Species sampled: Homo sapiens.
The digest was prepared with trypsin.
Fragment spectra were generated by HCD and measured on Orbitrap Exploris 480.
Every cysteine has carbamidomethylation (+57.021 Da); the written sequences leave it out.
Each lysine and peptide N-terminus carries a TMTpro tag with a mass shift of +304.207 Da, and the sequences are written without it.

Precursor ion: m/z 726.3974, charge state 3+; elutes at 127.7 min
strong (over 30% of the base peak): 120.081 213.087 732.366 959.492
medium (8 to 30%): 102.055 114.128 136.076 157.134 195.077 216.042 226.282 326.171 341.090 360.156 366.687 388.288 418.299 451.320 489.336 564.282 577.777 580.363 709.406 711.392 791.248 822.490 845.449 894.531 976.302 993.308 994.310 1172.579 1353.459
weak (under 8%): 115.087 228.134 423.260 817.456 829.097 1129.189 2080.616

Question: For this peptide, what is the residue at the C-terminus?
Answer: Lysine, K.

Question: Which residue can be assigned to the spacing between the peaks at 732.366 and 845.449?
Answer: Here the gap is 113.083, a match for leucine or isoleucine (L/I) with its residue mass of 113.084.

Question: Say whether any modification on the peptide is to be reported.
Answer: Yes, the peptide bears phosphorylation on Y3.

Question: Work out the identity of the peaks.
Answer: y1 +K = 451.320, y2 +E = 580.363, y3 +E = 709.406, y4 +L = 822.490, b1 +L = 418.299, b2 +A = 489.336, b3 +Y[Phospho] = 732.366, b4 +I = 845.449, b5 +N = 959.492, a4 = 817.456, int(PDL) = 326.171, imm. E = 102.055, imm. Y = 136.076, imm. Y(ph) = 216.042

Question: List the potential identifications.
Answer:
1. LAY[Phospho]INPDLALEEK	confident

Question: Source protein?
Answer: Stress-induced-phosphoprotein 1 (STIP1, P31948), residues 352 to 364.

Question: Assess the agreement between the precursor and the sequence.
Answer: Theory gives m/z 726.3965; the error is then +1.2 ppm.

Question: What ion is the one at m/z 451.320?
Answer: The signal at m/z 451.320 is annotated y1: the last residue (K), charge 1+.